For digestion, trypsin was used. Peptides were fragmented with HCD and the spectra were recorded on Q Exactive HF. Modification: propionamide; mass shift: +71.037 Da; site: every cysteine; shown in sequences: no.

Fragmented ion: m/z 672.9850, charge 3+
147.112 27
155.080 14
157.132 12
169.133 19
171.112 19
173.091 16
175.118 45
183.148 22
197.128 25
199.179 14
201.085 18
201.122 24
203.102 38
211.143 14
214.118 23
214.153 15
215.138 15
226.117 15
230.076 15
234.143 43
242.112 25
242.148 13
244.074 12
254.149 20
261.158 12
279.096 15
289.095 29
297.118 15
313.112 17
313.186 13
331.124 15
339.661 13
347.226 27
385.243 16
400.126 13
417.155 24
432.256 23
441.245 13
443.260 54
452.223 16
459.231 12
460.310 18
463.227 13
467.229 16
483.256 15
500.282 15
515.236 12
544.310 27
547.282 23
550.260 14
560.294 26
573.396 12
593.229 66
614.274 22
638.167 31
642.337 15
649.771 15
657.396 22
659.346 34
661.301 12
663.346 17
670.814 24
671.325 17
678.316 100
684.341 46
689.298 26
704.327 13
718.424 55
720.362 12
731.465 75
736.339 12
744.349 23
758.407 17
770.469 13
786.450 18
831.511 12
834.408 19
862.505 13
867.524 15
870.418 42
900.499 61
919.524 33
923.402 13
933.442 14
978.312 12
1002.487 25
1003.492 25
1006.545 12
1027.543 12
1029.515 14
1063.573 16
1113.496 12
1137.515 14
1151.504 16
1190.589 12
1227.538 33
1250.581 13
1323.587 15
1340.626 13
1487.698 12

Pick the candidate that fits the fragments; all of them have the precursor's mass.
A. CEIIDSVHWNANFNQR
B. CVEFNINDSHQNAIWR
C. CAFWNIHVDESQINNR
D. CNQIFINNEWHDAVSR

Option: D; peptide: CNQIFINNEWHDAVSR.

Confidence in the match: 99%
Fragment matches: 175.118 [y1]; 289.095 [b2]; 400.126 [b3-17]; 417.155 [b3]; 432.256 [y4]; 547.282 [y5]; 614.274 [y10^2+]; 670.814 [y11^2+]; 684.341 [y6]; 744.349 [y12^2+]; 870.418 [y7]; 1113.496 [y9]; 1227.538 [y10]; 1323.587 [y11-17]; 1340.626 [y11]; 1487.698 [y12]